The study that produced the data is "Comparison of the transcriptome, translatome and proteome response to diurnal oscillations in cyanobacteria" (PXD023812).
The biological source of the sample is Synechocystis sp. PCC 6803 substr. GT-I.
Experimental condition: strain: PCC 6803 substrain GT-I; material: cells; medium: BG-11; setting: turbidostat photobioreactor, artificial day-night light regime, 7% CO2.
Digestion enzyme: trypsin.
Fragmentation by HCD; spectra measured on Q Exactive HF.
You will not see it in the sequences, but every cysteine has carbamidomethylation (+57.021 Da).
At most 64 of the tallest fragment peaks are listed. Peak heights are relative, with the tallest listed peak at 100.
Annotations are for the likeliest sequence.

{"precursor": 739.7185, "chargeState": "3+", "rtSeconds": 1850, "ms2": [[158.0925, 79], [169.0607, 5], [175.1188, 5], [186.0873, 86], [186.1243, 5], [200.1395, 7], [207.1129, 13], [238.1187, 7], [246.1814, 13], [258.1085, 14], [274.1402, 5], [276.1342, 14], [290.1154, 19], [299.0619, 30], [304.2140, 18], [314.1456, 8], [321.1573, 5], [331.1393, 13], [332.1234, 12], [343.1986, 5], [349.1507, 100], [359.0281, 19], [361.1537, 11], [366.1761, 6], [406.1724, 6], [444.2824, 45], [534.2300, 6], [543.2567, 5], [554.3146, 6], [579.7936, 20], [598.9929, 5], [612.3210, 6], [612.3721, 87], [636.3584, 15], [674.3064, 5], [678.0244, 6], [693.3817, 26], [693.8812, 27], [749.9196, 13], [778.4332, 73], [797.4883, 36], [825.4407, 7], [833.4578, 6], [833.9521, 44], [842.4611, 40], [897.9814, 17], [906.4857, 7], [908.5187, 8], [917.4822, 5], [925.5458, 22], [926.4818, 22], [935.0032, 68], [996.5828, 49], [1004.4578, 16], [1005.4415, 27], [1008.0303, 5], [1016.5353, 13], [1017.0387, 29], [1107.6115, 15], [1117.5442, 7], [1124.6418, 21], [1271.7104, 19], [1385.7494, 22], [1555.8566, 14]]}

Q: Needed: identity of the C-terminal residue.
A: Lysine (K)

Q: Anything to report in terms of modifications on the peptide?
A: None.

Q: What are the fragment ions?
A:
- y(2), 246.18
- y(4), 444.28
- y(6), 612.37
- y(8), 797.49
- y(9), 925.55
- y(10), 996.58
- y(11), 1124.64
- y(12), 1271.71
- y(12)(2+), 636.36
- y(13), 1385.75
- y(13)(2+), 693.38
- y(14)(2+), 749.92
- y(15), 1555.86
- y(15)(2+), 778.43
- y(16)(2+), 842.46
- y(17)(2+), 906.49
- y(18)(2+), 935.00
- y(19)(2+), 1016.54
- y(19)(3+), 678.02
- b(2), 186.09
- b(3), 349.15
- b(4), 406.17
- b(5), 534.23
- y(9)-NH3, 908.52
- y(11)-NH3, 1107.61
- y(11)-NH3(2+), 554.31
- y(16)-H2O(2+), 833.46
- y(16)-NH3(2+), 833.95
- y(17)-NH3(2+), 897.98
- y(18)-NH3(2+), 926.48
- y(19)-NH3(2+), 1008.03
- b(2)-NH3, 169.06
- b(3)-H2O, 331.14
- b(3)-NH3, 332.12
- a(2), 158.09
- a(3), 321.16
- GK internal, 186.12
- FQ internal, 276.13
- GQQ internal, 314.15
- y(13)(2+) M+1, 693.88
- y(19)(2+) M+1, 1017.04

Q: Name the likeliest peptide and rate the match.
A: {"NAYGQQGLNFQAQGKPAPTVK": "99%"}